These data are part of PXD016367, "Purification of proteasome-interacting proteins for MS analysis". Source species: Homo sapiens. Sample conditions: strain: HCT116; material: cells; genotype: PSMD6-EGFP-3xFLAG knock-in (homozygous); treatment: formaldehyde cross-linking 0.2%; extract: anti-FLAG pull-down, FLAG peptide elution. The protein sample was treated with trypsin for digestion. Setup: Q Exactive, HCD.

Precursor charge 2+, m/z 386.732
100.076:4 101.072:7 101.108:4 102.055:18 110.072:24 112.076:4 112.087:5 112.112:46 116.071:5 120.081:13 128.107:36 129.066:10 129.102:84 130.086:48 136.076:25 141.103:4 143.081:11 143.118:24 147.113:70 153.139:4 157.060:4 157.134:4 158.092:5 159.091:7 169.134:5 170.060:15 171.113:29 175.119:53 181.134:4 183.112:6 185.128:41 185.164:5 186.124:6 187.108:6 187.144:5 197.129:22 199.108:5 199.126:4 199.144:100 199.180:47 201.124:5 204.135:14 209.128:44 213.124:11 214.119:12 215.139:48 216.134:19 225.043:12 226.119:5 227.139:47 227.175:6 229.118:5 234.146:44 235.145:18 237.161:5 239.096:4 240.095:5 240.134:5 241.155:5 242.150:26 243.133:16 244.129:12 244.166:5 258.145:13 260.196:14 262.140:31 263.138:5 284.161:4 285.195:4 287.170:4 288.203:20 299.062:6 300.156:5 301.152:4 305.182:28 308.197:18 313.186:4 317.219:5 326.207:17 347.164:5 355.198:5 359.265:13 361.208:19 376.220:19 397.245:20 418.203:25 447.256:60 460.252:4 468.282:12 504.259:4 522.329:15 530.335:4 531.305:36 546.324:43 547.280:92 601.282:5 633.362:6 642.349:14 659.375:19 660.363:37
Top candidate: [Delta:H(2)C(2)]-ISVAAASK [strong]
Mods: an acetaldehyde adduct on the N-terminus
Calculated mass: 771.4491 Da
Explained intensity: 43%
Bonds covered: 7 of 7
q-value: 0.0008
Taxon: Homo sapiens
Precursor neutral mass: 771.449 Da
Order taken from the database: none
Peak annotations:
101.108	Imm-K
112.112	a1
129.102	y1-18
130.086	y1-17
147.113	y1
199.144	a2
209.128	b2-18
214.119	int AAA
216.134	y2-18
227.139	b2
234.146	y2
240.134	int SVA-18
242.150	int VAA
258.145	int SVA
287.170	y3-18
301.152	int AAAS
305.182	y3
308.197	b3-18
313.186	int VAAA
326.207	b3
376.220	y4
397.245	b4
447.256	y5
468.282	b5
546.324	y6
633.362	y7